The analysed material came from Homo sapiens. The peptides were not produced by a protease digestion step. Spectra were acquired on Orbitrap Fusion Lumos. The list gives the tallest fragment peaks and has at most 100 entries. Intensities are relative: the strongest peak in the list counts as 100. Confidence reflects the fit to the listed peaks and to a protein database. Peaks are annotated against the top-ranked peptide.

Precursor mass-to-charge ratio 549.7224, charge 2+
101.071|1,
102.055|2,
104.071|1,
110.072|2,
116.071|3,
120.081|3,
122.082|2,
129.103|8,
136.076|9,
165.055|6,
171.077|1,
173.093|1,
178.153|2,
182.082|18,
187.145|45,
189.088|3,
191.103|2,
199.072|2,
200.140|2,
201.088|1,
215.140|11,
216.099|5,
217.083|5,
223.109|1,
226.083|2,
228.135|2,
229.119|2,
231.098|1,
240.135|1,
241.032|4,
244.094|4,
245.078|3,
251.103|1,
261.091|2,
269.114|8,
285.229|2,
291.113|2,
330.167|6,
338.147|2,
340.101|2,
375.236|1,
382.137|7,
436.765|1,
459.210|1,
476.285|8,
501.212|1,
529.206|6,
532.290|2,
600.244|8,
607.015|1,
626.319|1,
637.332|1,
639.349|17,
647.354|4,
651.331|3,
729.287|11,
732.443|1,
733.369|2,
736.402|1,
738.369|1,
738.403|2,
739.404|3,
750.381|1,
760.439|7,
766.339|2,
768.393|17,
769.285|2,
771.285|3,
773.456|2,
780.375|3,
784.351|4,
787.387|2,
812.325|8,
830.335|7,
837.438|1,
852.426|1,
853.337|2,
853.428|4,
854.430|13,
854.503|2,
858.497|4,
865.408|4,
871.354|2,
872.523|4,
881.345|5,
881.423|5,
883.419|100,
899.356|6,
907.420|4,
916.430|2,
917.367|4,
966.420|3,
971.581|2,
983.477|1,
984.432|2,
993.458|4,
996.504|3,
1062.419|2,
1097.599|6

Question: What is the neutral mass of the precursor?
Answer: 1097.430 Da [(m/z − 1.00728) × 2].

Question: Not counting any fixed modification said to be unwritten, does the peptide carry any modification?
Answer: None.

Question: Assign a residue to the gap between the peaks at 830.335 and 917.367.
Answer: The residue matching the gap of 87.032 is serine (S), residue mass 87.032.

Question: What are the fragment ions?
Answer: {"y1": 182.08, "y2": 269.11, "b2": 245.08, "b3": 382.14, "b4": 529.21, "b5": 600.24, "b6": 729.29, "b7": 830.34, "b8": 917.37, "y2-H2O": 251.10, "b7-H2O": 812.33, "b8-H2O": 899.36, "a2": 217.08, "a4": 501.21, "imm(E)": 102.06, "imm(H)": 110.07, "imm(F)": 120.08, "imm(Y)": 136.08}

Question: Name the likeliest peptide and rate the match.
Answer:
- DEHFAETSY	0.99
Further peaks fit a co-eluting peptide: TLDEYTTRV (2+), giving b2 215.14, b3 330.17, y3 375.24, b4 459.21, y4 476.29, y5 639.35, y6 768.39, y7 883.42, y8 996.50